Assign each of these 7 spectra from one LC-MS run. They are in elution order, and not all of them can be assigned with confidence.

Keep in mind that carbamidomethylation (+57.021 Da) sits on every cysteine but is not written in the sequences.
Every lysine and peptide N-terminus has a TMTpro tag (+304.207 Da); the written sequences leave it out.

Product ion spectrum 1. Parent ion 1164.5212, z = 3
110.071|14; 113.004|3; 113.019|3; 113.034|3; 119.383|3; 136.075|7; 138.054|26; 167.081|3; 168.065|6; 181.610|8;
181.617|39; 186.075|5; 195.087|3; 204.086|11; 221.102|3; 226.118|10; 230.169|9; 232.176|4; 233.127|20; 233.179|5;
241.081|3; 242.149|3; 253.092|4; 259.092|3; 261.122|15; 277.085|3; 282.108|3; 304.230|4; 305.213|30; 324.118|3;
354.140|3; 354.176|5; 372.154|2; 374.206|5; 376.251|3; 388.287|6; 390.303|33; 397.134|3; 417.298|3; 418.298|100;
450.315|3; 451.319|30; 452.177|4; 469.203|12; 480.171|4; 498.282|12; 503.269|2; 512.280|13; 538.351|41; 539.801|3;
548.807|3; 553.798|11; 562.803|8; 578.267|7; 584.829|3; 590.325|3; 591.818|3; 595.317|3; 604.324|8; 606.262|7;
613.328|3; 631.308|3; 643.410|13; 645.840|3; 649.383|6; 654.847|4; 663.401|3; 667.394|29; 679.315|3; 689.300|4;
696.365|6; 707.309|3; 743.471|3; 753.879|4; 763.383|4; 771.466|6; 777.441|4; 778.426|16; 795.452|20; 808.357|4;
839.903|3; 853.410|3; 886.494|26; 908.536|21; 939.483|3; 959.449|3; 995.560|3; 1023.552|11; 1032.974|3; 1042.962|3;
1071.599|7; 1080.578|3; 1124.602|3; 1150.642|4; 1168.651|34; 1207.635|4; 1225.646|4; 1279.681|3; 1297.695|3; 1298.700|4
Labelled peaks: 451.319: y1, 538.351: y2, 667.394: y3, 795.452: y4, 908.536: y5, 1071.599: y6, 1168.651: y7, 584.829: y7++, 1297.695: y8, 418.298: b1, 643.410: b3, 771.466: b4, 886.494: b5, 1023.552: b6, 512.280: b6++, 1124.602: b7, 562.803: b7++, 1225.646: b8, 613.328: b8++, 649.383: y3-H2O, 777.441: y4-H2O, 778.426: y4-NH3, 1150.642: y7-H2O, 1279.681: y8-H2O, 503.269: b6-H2O++, 553.798: b7-H2O++, 1207.635: b8-H2O, 604.324: b8-H2O++, 654.847: b9-H3PO4++, 390.303: a1, 743.471: a4, 995.560: a6, 226.118: int. PQ, 233.127: int. PY-CO, 241.081: int. EE-H2O, 242.149: int. LQ, 253.092: int. DH, 259.092: int. EE, 261.122: int. PY, 277.085: int. EM(ox), 354.140: int. DHT, 354.176: int. PQQ, 374.206: int. PYL, 469.203: int. PQQD, 606.262: int. PQQDH, 631.308: int. PYLQE, 707.309: int. PQQDHT, 110.071: immonium H, 136.075: immonium Y, 305.213: tag ion, 1298.700: y8 isotope
Proposed sequence: LPQQDHTTT(ph)TDS(ph)EM(ox)EEPYLQESK (0.40) or LPQQDHTTT(ph)T(ph)DSEM(ox)EEPYLQESK (0.25) or LPQQDHTT(ph)TTDS(ph)EM(ox)EEPYLQESK (0.15) or LPQQDHTTTT(ph)DS(ph)EM(ox)EEPYLQESK (0.10)
Protein match: Polyhomeotic-like protein 2 (PHC2, Q8IXK0)

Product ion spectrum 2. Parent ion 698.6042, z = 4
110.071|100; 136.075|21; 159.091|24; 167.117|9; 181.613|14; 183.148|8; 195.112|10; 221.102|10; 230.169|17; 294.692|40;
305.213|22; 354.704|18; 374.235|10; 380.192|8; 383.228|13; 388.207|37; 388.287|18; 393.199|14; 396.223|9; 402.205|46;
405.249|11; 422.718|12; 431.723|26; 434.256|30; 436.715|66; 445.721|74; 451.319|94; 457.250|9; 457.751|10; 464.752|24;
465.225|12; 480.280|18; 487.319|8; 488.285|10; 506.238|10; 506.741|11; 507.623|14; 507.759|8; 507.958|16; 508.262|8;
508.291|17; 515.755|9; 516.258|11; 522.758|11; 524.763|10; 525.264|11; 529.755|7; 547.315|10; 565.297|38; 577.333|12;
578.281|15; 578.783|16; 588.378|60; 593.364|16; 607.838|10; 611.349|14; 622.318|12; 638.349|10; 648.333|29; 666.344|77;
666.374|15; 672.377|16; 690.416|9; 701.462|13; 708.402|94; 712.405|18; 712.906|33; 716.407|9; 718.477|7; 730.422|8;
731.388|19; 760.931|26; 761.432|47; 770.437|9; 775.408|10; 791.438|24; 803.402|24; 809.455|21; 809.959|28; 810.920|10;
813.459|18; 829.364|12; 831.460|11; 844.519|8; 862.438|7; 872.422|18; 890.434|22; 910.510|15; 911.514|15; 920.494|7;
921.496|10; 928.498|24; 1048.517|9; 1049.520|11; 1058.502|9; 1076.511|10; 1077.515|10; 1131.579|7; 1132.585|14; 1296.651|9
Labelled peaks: 451.319: y1, 611.349: y2, 708.402: y3, 354.704: y3++, 434.256: b1, 565.297: b2, 666.344: b3, 803.402: b4, 402.205: b4++, 890.434: b5, 445.721: b5++, 1076.511: b6, 791.438: y4-H3PO4, 396.223: y4-H3PO4++, 928.498: y5-H3PO4, 464.752: y5-H3PO4++, 712.405: y10-H3PO4++, 760.931: y11-H3PO4++, 809.455: y12-H3PO4++, 648.333: b3-H2O, 393.199: b4-H2O++, 872.422: b5-H2O, 436.715: b5-H2O++, 1058.502: b6-H2O, 529.755: b6-H2O++, 578.281: b7-H2O++, 638.349: a3, 775.408: a4, 862.438: a5, 1048.517: a6, 167.117: int. PP-CO, 195.112: int. PP, 383.228: int. PLTA, 405.249: int. PPPL, 480.280: int. PPLTA, 577.333: int. PPPLTA, 593.364: int. PPLTAI, 110.071: immonium H, 159.091: immonium W, 305.213: tag ion, 578.783: b7-H2O++ isotope, 761.432: y11-H3PO4++ isotope, 809.959: y12-H3PO4++ isotope, 1049.520: a6 isotope, 1077.515: b6 isotope
Proposed sequence: EMTHSWPPPLTAIHT(ph)PCK (0.99)
Calculated monoisotopic mass: 2790.3884 Da; Cleavages seen: 9 of 17; Protein match: AF4/FMR2 family member 4 (AFF4, Q9UHB7)

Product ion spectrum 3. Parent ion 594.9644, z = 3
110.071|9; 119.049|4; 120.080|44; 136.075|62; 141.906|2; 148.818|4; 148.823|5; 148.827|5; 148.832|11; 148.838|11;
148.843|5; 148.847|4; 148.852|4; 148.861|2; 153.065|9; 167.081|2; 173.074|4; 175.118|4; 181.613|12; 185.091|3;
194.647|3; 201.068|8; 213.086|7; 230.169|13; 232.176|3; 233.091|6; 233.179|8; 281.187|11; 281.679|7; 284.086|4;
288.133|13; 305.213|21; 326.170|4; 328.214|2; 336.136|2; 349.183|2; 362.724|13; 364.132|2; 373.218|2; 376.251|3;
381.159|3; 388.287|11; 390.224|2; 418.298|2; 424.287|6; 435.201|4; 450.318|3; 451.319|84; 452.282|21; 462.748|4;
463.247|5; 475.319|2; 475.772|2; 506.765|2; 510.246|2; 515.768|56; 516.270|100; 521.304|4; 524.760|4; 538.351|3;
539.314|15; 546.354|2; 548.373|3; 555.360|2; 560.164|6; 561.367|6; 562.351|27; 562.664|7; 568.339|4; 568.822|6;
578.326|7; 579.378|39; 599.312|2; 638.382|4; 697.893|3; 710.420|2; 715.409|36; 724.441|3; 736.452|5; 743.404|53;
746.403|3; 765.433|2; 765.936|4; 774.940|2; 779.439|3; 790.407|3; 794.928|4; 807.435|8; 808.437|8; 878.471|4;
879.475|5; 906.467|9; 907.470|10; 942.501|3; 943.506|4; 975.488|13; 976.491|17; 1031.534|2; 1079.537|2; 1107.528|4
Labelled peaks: 451.319: y1, 579.378: y2, 710.420: y3, 452.282: b1, 539.314: b2, 743.404: b4, 906.467: b5, 561.367: y2-H2O, 562.351: y2-NH3, 281.679: y2-NH3++, 779.439: y4-H3PO4, 390.224: y4-H3PO4++, 942.501: y5-H3PO4, 521.304: b2-H2O, 578.326: b3-H2O, 975.488: b6-H3PO4, 424.287: a1, 568.339: a3, 715.409: a4, 878.471: a5, 120.080: immonium F, 136.075: immonium Y, 305.213: tag ion, 907.470: b5 isotope
Proposed sequence: FSGFYS(ph)MQK (0.99)
Calculated monoisotopic mass: 1781.8709 Da; Cleavages seen: 7 of 8; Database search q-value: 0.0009; Protein match: Cysteine-rich motor neuron 1 protein (CRIM1, Q9NZV1)

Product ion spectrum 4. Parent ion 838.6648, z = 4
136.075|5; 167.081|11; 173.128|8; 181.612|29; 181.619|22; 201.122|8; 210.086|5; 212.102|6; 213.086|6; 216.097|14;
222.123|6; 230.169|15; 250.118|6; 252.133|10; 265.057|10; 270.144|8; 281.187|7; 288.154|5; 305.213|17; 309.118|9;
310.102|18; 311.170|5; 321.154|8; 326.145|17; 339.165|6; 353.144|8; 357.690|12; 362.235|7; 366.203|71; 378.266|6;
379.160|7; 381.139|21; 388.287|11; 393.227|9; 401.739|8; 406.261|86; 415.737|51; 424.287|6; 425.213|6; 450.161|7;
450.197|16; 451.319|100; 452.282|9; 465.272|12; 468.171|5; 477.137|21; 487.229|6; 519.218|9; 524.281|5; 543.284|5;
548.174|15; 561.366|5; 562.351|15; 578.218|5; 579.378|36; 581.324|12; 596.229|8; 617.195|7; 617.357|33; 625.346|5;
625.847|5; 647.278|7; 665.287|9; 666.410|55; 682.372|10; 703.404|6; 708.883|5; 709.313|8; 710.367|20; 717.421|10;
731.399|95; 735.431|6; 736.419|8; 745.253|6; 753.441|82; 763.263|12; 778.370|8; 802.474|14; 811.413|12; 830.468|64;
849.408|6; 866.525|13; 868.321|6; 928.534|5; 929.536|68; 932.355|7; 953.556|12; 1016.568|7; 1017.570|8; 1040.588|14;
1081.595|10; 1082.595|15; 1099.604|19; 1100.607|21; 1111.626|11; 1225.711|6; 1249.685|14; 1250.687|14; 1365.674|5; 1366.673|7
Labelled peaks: 451.319: y1, 579.378: y2, 666.410: y3, 753.441: y4, 866.525: y5, 953.556: y6, 1040.588: y7, 1111.626: y8, 406.261: b1, 617.357: b3, 731.399: b4, 830.468: b5, 929.536: b6, 1016.568: b7, 1365.674: b10, 561.366: y2-H2O, 562.351: y2-NH3, 735.431: y4-H2O, 736.419: y4-NH3, 1099.604: b8-H3PO4, 378.266: a1, 703.404: a4, 802.474: a5, 173.128: int. SL-CO, 201.122: int. SL, 212.102: int. PN, 213.086: int. PD, 216.097: int. SQ, 265.057: int. PS(ph), 270.144: int. SSL-H2O, 288.154: int. SSL, 326.145: int. PNN, 425.213: int. PNNV, 477.137: int. PS(ph)PD, 524.281: int. PNNVV, 548.174: int. PS(ph)PDA, 305.213: tag ion, 1017.570: b7 isotope, 1100.607: b8-H3PO4 isotope, 1366.673: b10 isotope
Proposed sequence: TPNNVVST(ph)PAPS(ph)PDASQLASSLSSQK (0.80) or TPNNVVST(ph)PAPSPDAS(ph)QLASSLSSQK (0.15)
Protein match: LIM domain only protein 7 (LMO7, Q8WWI1)

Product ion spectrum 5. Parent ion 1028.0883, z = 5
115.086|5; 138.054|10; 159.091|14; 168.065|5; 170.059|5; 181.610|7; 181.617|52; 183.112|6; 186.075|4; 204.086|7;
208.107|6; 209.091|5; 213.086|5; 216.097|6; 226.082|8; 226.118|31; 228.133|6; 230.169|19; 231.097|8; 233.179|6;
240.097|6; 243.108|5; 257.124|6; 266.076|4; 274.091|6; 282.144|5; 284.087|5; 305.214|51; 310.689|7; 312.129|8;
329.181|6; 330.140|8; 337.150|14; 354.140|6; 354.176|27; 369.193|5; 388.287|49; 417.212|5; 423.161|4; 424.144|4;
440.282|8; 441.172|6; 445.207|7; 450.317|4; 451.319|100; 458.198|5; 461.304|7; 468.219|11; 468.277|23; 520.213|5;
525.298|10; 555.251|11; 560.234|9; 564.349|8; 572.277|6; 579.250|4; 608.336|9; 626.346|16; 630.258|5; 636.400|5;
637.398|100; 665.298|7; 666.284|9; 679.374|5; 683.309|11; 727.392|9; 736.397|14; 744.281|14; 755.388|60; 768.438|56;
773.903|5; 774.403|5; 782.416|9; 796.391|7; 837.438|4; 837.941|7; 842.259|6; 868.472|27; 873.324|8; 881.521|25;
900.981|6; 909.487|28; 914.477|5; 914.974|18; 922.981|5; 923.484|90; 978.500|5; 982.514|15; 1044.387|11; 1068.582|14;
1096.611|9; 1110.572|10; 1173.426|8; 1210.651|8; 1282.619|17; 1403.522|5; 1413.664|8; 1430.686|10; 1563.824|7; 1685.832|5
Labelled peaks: 451.319: y1, 637.398: y2, 768.438: y3, 881.521: y4, 1096.611: y6, 1210.651: y7, 1563.824: y10, 782.416: y10++, 468.277: b1, 525.298: b2, 626.346: b3, 755.388: b4, 868.472: b5, 982.514: b6, 1110.572: b7, 1282.619: b9, 1413.664: b10, 923.484: b11++, 310.689: y2-NH3++, 773.903: y10-NH3++, 837.438: y11-H2O++, 608.336: b3-H2O, 914.477: b11-H2O++, 914.974: b11-NH3++, 440.282: a1, 727.392: a4, 213.086: int. TE-H2O, 216.097: int. SQ, 226.118: int. QP, 228.133: int. LN, 231.097: int. TE, 243.108: int. NQ, 257.124: int. QQ, 282.144: int. PPS, 312.129: int. QNS-H2O, 329.181: int. SQL, 330.140: int. QNS, 354.176: int. QPQ, 445.207: int. PPSY, 458.198: int. QQNS, 468.219: int. PQQN, 555.251: int. PQQNS, 560.234: int. PPSYD, 564.349: int. MK, 679.374: int. DMK, 683.309: int. PQQNSQ, 736.397: int. GDMK, 159.091: immonium W, 305.214: tag ion, 774.403: y10-NH3++ isotope, 837.941: y11-H2O++ isotope
Proposed sequence: YGTELNQGDMKPPSYDS(ph)DEGNETEVQPQQNSQLMWK (0.30) or YGTELNQGDMKPPS(ph)YDSDEGNETEVQPQQNSQLMWK (0.30) or YGTELNQGDMKPPSYDSDEGNET(ph)EVQPQQNSQLMWK (0.15) or YGTELNQGDMKPPSY(ph)DSDEGNETEVQPQQNSQLMWK (0.10)
Protein match: Striatin (STRN, O43815)

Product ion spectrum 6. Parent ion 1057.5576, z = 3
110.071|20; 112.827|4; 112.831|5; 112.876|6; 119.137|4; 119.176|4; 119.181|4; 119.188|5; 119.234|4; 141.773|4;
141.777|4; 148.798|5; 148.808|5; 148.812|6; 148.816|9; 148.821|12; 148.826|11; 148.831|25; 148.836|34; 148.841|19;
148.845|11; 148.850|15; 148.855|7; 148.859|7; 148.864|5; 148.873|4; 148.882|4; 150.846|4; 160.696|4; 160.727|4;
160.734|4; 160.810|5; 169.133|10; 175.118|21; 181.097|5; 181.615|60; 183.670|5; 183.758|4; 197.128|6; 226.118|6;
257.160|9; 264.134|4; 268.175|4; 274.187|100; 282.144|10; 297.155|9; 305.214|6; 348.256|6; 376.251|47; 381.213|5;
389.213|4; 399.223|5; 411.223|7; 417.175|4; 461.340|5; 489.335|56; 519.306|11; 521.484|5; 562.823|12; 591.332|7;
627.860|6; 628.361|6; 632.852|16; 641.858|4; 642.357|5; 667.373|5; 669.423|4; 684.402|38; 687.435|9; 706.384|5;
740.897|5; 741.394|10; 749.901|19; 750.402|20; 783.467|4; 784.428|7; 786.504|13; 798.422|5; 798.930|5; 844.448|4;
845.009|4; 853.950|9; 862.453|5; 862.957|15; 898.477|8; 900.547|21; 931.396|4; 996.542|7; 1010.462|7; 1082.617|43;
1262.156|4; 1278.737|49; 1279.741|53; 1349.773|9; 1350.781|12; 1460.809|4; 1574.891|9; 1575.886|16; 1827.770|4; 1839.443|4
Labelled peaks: 175.118: y1, 274.187: y2, 389.213: y3, 684.402: y6, 783.467: y7, 1082.617: y10, 1278.737: y12, 1349.773: y13, 1574.891: y15, 376.251: b1, 489.335: b2, 687.435: b4, 786.504: b5, 900.547: b6, 519.306: b7++, 562.823: b8++, 591.332: b9++, 257.160: y2-NH3, 667.373: y6-NH3, 1460.809: y14-NH3, 669.423: b4-H2O, 632.852: b10-H3PO4++, 706.384: b11-H3PO4++, 749.901: b12-H3PO4++, 798.422: b13-H3PO4++, 862.453: b14-H3PO4++, 348.256: a1, 461.340: a2, 169.133: int. PV-CO, 197.128: int. PV, 226.118: int. PQ, 297.155: int. PQA, 399.223: int. VPTT, 411.223: int. PVVD, 110.071: immonium H, 305.214: tag ion, 750.402: b12-H3PO4++ isotope, 798.930: b13-H3PO4++ isotope, 1279.741: y12 isotope, 1350.781: y13 isotope, 1575.886: y15 isotope
Proposed sequence: AIPTVNHSGT(ph)FSPQAPVPTTVPVVDVR (0.90) or AIPTVNHSGTFS(ph)PQAPVPTTVPVVDVR (0.10)
Calculated monoisotopic mass: 3169.6498 Da; Cleavages seen: 17 of 26; Protein match: Serine/threonine-protein kinase N2 (PKN2, Q16513)

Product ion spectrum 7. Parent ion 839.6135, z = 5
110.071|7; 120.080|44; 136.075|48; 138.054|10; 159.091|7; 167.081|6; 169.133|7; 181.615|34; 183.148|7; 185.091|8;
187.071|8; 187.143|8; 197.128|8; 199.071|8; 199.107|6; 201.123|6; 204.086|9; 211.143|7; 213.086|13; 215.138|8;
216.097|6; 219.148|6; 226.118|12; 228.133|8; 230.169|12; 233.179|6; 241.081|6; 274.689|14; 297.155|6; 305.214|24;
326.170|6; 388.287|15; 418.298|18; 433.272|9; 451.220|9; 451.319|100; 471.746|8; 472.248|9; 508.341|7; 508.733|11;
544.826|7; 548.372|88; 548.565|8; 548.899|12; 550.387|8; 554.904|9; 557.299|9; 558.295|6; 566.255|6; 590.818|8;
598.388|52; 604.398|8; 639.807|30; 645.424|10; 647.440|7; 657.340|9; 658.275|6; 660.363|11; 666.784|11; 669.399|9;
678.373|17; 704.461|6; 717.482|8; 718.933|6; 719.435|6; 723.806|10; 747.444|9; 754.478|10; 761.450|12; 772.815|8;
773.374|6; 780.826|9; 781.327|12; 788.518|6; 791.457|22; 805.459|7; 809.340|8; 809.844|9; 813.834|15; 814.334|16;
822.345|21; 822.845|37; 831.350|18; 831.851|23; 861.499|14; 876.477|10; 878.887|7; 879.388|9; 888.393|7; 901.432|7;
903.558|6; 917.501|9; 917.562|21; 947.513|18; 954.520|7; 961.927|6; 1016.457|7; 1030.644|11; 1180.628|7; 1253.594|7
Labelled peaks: 451.319: y1, 598.388: y2, 761.450: y3, 876.477: y4, 947.513: y5, 557.299: b2, 773.374: b4, 901.432: b5, 451.220: b5++, 1016.457: b6, 508.733: b6++, 666.784: b9++, 723.806: b10++, 780.826: b11++, 831.350: b12++, 658.275: b9-NH3++, 822.345: b12-H2O++, 878.887: b13-H2O++, 228.133: int. GLG, 110.071: immonium H, 120.080: immonium F, 136.075: immonium Y, 305.214: tag ion, 781.327: b11++ isotope, 822.845: b12-H2O++ isotope, 831.851: b12++ isotope, 879.388: b13-H2O++ isotope
Proposed sequence: HDSEQDNSDNNTIFVQGLGENVTIESVADYFK (0.90)
Calculated monoisotopic mass: 4193.0322 Da; Cleavages seen: 13 of 31; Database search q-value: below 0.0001; Protein match: RNA-binding protein FUS (FUS, P35637)

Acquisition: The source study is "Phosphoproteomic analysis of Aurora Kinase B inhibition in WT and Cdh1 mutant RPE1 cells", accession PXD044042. This sample is of Homo sapiens origin. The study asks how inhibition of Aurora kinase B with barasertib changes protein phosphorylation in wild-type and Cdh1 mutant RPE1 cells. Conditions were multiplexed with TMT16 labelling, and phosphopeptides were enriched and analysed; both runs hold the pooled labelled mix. Urea lysis, reduction/alkylation, LysC/trypsin digestion, TMT16 labelling, pooling, Fe-NTA phosphopeptide enrichment, StageTip desalting; hrMS2 on Orbitrap Eclipse (flow-through fractionated by basic reverse phase for RTS-SPS-MS3). Conditions of this sample: strain: RPE1; material: cells; tmt mix: wild type and Cdh1 mutant, barasertib and untreated. Protein digestion was performed with trypsin. MS/MS on Orbitrap Eclipse, fragmentation by HCD.